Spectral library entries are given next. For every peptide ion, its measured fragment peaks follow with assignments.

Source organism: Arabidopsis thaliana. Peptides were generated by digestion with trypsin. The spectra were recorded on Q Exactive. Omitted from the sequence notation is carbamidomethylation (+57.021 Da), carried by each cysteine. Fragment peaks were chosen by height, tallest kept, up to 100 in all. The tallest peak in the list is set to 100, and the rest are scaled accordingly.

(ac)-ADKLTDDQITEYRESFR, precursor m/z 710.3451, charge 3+
146.952(4)
159.091(6)
159.113(20)
173.093(4)
173.129(7)
175.119(9) <y1>
176.019(5)
178.054(15)
185.166(5)
187.108(5)
195.015(22)
200.140(7)
201.124(12)
210.026(54)
211.009(7)
212.022(13)
217.083(9) <TD internal>
226.119(29)
244.129(21) <DK internal>
266.964(4)
314.208(5)
339.166(6) <b3-H2O>
344.996(6)
347.009(7)
424.004(4)
429.219(8) <y6++>
452.249(11) <b4-H2O>
470.260(12) <b4>
485.306(6)
544.259(6) <y8++>
617.011(6)
634.318(8) <y15+++>
664.837(30) <y10++>
687.334(5)
704.337(8) <precursor-H2O+++>
704.994(6)
722.349(17) <y11++>
779.865(15) <y12++>
795.446(9)
808.366(6)
830.385(100) <y13++>
859.461(7)
878.421(6) <y14-NH3++>
886.930(67) <y14++>
891.940(6)
991.550(7)
1006.525(6)
1070.495(9) <y8-NH3>
1407.599(6)
1594.950(5)
Confidence: confident, 99%

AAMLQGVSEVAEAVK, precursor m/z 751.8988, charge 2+
104.054(7) <immonium M>
110.072(2)
115.087(2) <a2>
116.984(1)
120.081(9)
123.989(3)
129.103(7) <y1-H2O>
130.066(3)
130.086(2) <y1-NH3>
134.994(7)
136.076(4)
138.907(1)
143.082(2) <b2>
145.033(6)
147.114(2) <y1>
153.004(3)
159.092(4)
159.114(7)
161.009(2)
161.027(3)
161.895(1)
175.120(3)
176.021(2)
177.005(4)
178.054(24)
180.050(1)
183.150(1)
187.108(2)
187.146(1)
192.016(1)
193.000(5)
195.015(16)
200.141(2)
202.083(2)
205.036(1)
208.977(2)
210.026(100)
211.011(2)
212.022(4)
217.083(2)
217.137(2)
222.784(2)
226.120(1)
226.987(3)
229.101(4)
229.155(5) <y2-NH3>
234.992(2)
240.948(4)
242.151(2)
245.132(2)
258.146(1)
274.122(10) <b3>
285.154(1)
301.188(1)
315.041(2)
317.217(2) <y3>
319.238(1)
329.001(4)
347.012(4)
359.210(2) <a4>
371.012(3)
375.795(1)
387.205(2) <b4>
402.983(3)
404.205(2)
444.235(2)
486.293(2)
517.298(2) <y5>
523.014(2)
526.309(2)
655.388(2)
733.331(1)
745.398(2) <y7>
785.399(1)
832.444(8) <y8>
882.914(2)
931.510(2) <y9>
960.138(2)
982.445(2)
988.534(14) <y10>
989.524(3)
1099.563(5) <y11-NH3>
1116.582(4) <y11>
1229.672(3) <y12>
Confidence: confident, 99%

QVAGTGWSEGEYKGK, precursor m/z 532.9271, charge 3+
110.072(7)
115.022(9)
120.081(11)
129.066(9) <AG internal>
129.103(68) <y1-H2O>
130.051(6)
130.066(80)
130.086(6) <y1-NH3>
132.081(11)
136.076(26) <immonium Y>
143.119(6) <VA-CO internal>
147.113(17) <y1>
155.118(9)
159.078(17) <GT internal>
159.092(93) <immonium W>
160.043(33)
167.056(19)
170.061(6)
171.113(6) <VA internal>
171.150(8)
175.119(11)
176.020(13)
178.016(8)
178.054(13)
182.128(21)
183.113(94)
186.124(7) <y2-H2O>
187.072(7) <EG internal>
187.087(13)
189.088(13) <SE-CO internal>
198.088(7)
199.072(9) <SE-H2O internal>
200.140(56) <a2>
204.135(36) <y2>
210.026(23)
210.124(17) <b2-H2O>
211.109(7) <b2-NH3>
212.042(14)
212.104(6) <AGT-H2O internal>
215.140(7)
216.114(14) <GW-CO internal>
217.083(18) <SE internal>
221.085(10)
225.044(32)
228.135(22) <b2>
230.114(9) <AGT internal>
239.096(67)
244.109(19) <GW internal>
269.126(9)
282.145(19) <b3-NH3>
287.136(7) <AGTG internal>
292.167(21) <YK internal>
295.104(11)
299.064(23)
302.052(76)
304.017(7)
304.049(60)
327.673(15)
332.229(20) <y3>
339.169(7) <b4-NH3>
341.184(10) <y6++>
369.124(9)
374.183(7)
396.698(18) <y7-H2O++>
421.222(8)
422.204(12)
427.870(7)
440.214(9) <b5-NH3>
445.223(8)
449.221(15) <y8++>
478.240(19)
479.233(10)
495.294(36) <y4>
496.249(38) <b6-H2O>
497.038(9)
514.262(8) <b6>
526.926(6) <precursor-H2O+++>
542.259(14) <y9++>
570.770(29) <y10++>
621.290(9) <y11++>
624.336(7) <y5>
640.306(13)
649.804(28) <y12++>
654.335(14)
663.344(9) <y6-H2O>
676.317(18) <y13-H2O++>
681.358(77) <y6>
682.345(25)
683.327(7)
685.322(20) <y13++>
716.861(6)
751.349(8)
769.362(15) <b8-H2O>
792.397(10) <y7-H2O>
810.404(43) <y7>
862.402(6)
879.424(11) <y8-H2O>
897.434(100) <y8>
1083.515(11) <y9>
1140.544(12) <y10>
Confidence: confident, 99%